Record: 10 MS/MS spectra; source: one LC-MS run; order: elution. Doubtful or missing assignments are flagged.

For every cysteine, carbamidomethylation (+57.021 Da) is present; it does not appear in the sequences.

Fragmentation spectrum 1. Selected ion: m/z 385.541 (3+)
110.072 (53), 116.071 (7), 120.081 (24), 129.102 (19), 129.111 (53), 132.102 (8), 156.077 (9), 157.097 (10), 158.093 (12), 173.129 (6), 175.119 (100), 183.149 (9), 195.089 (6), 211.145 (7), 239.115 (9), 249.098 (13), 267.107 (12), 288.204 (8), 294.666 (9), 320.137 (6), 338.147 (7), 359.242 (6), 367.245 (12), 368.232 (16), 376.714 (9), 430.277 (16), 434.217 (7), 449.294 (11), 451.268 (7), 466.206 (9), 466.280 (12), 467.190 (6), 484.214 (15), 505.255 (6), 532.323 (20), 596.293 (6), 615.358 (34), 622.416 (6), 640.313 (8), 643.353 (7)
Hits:
  HGAPAAPSPPPR [probable]
PTMs: none
Molecular formula: C51H79N17O14
Monoisotopic mass: 1153.5992 Da
Protein's organism: Homo sapiens
Precursor neutral mass: 1153.601 Da
Fragment assignments: 175.119 y1+ | 110.072 Imm-H | 158.093 y1-NH3+ | 466.280 y4+ | 434.217 b5+ | 195.089 b2+ | 505.255 b6+

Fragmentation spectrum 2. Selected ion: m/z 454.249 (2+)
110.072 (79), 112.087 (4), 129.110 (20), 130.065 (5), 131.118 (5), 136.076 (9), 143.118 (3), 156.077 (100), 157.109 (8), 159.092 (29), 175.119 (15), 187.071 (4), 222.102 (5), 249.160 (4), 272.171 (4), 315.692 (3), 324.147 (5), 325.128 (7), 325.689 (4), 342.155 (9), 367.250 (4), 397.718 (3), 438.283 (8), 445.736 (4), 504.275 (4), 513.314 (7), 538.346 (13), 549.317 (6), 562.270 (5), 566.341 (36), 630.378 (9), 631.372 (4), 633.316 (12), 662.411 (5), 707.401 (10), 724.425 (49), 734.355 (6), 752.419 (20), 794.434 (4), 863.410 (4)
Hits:
  RPLKAS(+79.97)R [probable]
PTMs: phosphorylation on S6
Molecular formula: C35H67N14O12P
Monoisotopic mass: 906.4801 Da
Protein's organism: Homo sapiens
Precursor neutral mass: 906.483 Da
Fragment assignments: 175.119 y1+ | 157.109 y1-H2O+ | 734.355 y6-NH3+ | 367.250 b3+ | 112.087 Imm-R-NH3 | 445.736 prec-NH3++

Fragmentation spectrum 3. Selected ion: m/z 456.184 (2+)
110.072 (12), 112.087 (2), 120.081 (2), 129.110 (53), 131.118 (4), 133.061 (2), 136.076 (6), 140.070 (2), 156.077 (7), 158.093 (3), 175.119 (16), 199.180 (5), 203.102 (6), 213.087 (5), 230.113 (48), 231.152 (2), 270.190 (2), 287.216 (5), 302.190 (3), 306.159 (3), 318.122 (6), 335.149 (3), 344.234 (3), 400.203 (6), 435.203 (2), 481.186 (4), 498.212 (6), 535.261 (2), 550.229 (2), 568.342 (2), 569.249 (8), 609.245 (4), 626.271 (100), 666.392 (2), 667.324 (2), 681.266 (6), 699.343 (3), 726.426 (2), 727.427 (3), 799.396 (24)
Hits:
  TEMDEMR [probable]
PTMs: none
Molecular formula: C34H58N10O15S2
Monoisotopic mass: 910.3525 Da
Protein's organism: Homo sapiens
Precursor neutral mass: 910.353 Da
Fragment assignments: 175.119 y1+ | 681.266 y5+ | 203.102 a2+ | 213.087 b2-H2O+ | 158.093 y1-NH3+ | 306.159 y2+ | 435.203 y3+ | 550.229 y4+ | 112.087 Imm-R-NH3

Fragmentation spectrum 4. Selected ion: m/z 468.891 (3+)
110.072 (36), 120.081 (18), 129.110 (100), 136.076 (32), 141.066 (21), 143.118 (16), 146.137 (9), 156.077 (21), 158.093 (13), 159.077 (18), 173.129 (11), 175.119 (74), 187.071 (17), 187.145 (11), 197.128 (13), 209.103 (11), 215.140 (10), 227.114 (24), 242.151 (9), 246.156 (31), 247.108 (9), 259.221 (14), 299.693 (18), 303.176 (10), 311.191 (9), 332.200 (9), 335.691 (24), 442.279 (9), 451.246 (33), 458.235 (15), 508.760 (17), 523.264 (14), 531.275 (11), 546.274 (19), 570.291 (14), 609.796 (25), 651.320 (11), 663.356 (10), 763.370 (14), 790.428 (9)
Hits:
  ADAMDTSDRPGLR [confident]
PTMs: none
Molecular formula: C55H93N19O22S
Monoisotopic mass: 1403.6463 Da
Protein's organism: Homo sapiens
Precursor neutral mass: 1403.651 Da
Fragment assignments: 175.119 y1+ | 451.246 y8++ | 609.796 y11++ | 159.077 a2+ | 299.693 y5++ | 187.071 b2+ | 508.760 y9++ | 158.093 y1-NH3+ | 442.279 y4+

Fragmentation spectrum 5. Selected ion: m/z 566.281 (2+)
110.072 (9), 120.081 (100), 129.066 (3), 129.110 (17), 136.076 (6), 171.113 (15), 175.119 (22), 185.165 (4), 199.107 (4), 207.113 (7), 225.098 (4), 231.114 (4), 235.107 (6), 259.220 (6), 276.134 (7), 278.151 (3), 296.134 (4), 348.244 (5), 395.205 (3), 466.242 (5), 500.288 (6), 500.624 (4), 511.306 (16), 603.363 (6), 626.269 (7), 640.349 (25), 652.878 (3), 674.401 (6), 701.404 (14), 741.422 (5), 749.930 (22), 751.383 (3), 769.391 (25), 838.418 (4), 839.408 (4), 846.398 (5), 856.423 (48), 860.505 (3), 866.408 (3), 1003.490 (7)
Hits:
  AGFSSTSYRR [probable]
PTMs: none
Molecular formula: C48H74N16O16
Monoisotopic mass: 1130.5469 Da
Protein's organism: Homo sapiens
Precursor neutral mass: 1130.547 Da
Fragment assignments: 120.081 Imm-F | 856.423 y7+ | 769.391 y6+ | 175.119 y1+ | 207.113 int FS-CO | 1003.490 y8+ | 276.134 b3+ | 136.076 Imm-Y | 235.107 int FS | 838.418 y7-H2O+ | 839.408 y7-NH3+ | 129.066 b2+ | 751.383 y6-H2O+

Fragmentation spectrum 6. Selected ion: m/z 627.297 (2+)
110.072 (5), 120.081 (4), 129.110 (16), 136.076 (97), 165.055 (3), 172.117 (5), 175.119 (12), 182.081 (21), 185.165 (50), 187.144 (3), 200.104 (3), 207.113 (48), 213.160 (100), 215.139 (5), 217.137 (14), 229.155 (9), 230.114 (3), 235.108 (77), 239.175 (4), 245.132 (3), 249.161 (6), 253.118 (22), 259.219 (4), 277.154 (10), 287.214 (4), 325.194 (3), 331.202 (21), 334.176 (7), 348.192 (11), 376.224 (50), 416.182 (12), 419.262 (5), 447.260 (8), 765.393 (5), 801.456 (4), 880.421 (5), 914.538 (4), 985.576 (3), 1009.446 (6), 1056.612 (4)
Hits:
  MLEDGYEQLR [probable]
PTMs: none
Molecular formula: C53H84N14O19S
Monoisotopic mass: 1252.5758 Da
Protein's organism: Homo sapiens
Precursor neutral mass: 1252.579 Da
Fragment assignments: 136.076 Imm-Y | 217.137 a2+ | 175.119 y1+ | 1009.446 y8+ | 765.393 y6+ | 880.421 y7+ | 245.132 b2+

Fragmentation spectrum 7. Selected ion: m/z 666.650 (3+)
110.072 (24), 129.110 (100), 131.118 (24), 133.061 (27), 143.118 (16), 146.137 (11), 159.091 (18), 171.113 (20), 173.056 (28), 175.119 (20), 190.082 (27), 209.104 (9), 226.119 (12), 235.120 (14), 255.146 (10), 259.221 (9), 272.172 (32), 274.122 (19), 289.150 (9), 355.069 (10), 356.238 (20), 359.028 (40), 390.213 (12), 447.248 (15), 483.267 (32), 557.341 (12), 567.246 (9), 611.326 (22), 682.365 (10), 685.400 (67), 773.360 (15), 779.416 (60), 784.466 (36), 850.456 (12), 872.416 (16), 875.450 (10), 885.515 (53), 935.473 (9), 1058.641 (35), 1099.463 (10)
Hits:
  HAAYSVGWEM(+15.99)APAGAPGPGR [probable]
PTMs: oxidation on M10
Molecular formula: C88H128N26O26S
Monoisotopic mass: 1996.9214 Da
Protein's organism: Homo sapiens
Precursor neutral mass: 1996.928 Da
Fragment assignments: 779.416 y9+ | 483.267 y5+ | 110.072 Imm-H | 611.326 y7+ | 175.119 y1+ | 159.091 Imm-W | 872.416 b8+ | 850.456 y10+ | 390.213 y9++ | 226.119 int PAG | 682.365 y8+ | 209.104 b2+

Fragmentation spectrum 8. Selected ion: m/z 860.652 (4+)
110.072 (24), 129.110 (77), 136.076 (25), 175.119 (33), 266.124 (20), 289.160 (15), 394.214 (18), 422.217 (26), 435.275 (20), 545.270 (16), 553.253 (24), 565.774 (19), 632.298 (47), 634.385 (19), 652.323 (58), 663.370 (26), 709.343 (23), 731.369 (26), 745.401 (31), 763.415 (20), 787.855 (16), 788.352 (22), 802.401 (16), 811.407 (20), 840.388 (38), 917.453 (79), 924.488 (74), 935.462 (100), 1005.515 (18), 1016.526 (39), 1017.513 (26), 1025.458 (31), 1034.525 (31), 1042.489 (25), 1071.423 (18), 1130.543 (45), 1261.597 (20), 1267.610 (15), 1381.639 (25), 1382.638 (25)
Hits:
  SAGRPDAVGLPGPGGSEDTASDVSEPSGSAVSSPGER [possible]
Precursor neutral mass: 3438.579 Da
Fragment assignments: 924.488 b10+ | 632.298 y6+ | 1130.543 y12+ | 175.119 y1+ | 731.369 y7+ | 811.407 b9+ | 565.774 y12++ | 545.270 y5+ | 802.401 y8+

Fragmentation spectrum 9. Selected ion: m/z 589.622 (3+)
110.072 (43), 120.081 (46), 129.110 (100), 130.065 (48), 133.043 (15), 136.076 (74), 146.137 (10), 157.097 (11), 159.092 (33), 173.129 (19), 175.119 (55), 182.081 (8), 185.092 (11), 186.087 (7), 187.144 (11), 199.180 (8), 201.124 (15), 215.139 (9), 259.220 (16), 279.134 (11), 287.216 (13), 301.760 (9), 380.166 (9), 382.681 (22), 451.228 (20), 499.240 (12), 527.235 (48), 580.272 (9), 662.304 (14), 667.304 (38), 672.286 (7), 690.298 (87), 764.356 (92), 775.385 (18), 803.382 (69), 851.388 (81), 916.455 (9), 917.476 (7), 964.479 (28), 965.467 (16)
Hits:
  HGQGFYLISPSEFER [confident]
PTMs: none
Molecular formula: C81H115N21O24
Monoisotopic mass: 1765.8424 Da
Protein's organism: Homo sapiens
Precursor neutral mass: 1765.844 Da
Fragment assignments: 764.356 y6+ | 690.298 b6+ | 851.388 y7+ | 136.076 Imm-Y | 803.382 b7+ | 175.119 y1+ | 527.235 b5+ | 120.081 Imm-F | 110.072 Imm-H | 667.304 y5+ | 964.479 y8+ | 382.681 y6++ | 451.228 y3+ | 173.129 int IS-CO | 775.385 a7+ | 201.124 int IS | 662.304 a6+ | 499.240 a5+ | 185.092 int SP | 157.097 int SP-CO | 580.272 y4+ | 380.166 b4+ | 186.087 int GQ | 672.286 b6-H2O+

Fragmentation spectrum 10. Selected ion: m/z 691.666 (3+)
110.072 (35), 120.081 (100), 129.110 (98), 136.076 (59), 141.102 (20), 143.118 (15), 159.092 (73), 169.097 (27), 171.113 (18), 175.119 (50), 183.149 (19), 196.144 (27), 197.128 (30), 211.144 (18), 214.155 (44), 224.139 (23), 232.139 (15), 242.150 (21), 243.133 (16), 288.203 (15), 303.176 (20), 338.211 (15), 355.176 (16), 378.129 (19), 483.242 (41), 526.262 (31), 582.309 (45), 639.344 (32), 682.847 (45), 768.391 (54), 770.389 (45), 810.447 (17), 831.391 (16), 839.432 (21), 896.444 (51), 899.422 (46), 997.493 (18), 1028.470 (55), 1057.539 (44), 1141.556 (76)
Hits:
  IPAWTFDMNTGAWVNHGR [confident]
PTMs: none
Molecular formula: C94H133N27O25S
Monoisotopic mass: 2071.9687 Da
Protein's organism: Homo sapiens
Precursor neutral mass: 2071.976 Da
Fragment assignments: 120.081 Imm-F | 159.092 Imm-W | 768.391 y6+ | 896.444 y8+ | 175.119 y1+ | 582.309 y5+ | 483.242 y4+ | 110.072 Imm-H | 839.432 y7+ | 183.149 a2+ | 997.493 y9+ | 211.144 b2+ | 831.391 b7+ | 355.176 int PAW | 232.139 y2+
Looks chimeric with: QLLEEMLTSYR/2 at m/z 691.85, with 242.150 b2+ | 526.262 y4+ | 639.344 y5+ | 770.389 y6+ | 899.422 y7+ | 1028.470 y8+ | 1141.556 y9+

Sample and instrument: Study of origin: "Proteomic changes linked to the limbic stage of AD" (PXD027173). Sample species: Homo sapiens. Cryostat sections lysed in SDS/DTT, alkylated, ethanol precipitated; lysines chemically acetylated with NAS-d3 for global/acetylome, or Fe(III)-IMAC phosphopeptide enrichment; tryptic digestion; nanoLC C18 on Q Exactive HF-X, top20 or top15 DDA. Conditions of this sample: material: brain tissue, entorhinal cortex; clinical group: Alzheimer's disease (Braak stage III-IV); extract: NAS-d3 chemical acetylation, unenriched peptides (global proteome and acetylome). The digest was prepared with trypsin. The technique used to fragment the peptides was HCD.